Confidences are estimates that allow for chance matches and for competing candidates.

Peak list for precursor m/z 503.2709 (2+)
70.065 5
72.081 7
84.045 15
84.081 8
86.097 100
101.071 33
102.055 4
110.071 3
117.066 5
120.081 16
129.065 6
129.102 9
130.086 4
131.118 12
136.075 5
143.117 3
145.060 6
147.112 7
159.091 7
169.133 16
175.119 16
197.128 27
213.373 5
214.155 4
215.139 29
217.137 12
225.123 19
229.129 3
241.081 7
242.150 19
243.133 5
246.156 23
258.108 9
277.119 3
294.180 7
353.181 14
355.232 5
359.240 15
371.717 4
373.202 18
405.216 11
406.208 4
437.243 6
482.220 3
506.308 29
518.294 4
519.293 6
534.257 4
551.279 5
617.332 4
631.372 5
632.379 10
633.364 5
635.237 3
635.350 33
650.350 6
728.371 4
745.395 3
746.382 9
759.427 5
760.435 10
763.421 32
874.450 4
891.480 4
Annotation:
- y1, 175.119
- y2, 246.156
- y3, 359.240
- y4, 506.308
- y5, 635.350
- b2, 243.133
- y2-17, 229.129
- y6-18, 745.395
- y6-17, 746.382
- y6-18^2+, 373.202
- b2-18, 225.123
- b3-18, 353.181
- b4-18, 482.220
- a1, 102.055
- a2, 215.139
- LQ-28 internal, 214.155
- LQ internal, 242.150
- QE internal, 258.108
- EF internal, 277.119
- immonium E-18, 84.045
- immonium L/I, 86.097
- immonium Q, 101.071
- immonium F, 120.081
Top candidate: ELQEFIAR - 99%
Mods: none
Elemental formula: C45H72N12O14
Theoretical neutral mass: 1004.5291 Da
Mass error: -1.8 ppm
Bond coverage: 6 of 7
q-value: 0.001
Measured neutral mass: 1004.527 Da
Order taken from the database: E1-L2

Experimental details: The biological material was derived from Maribacter sp. MAR_2009_72. Digestion was done with trypsin. Acquired on Q Exactive HF with HCD.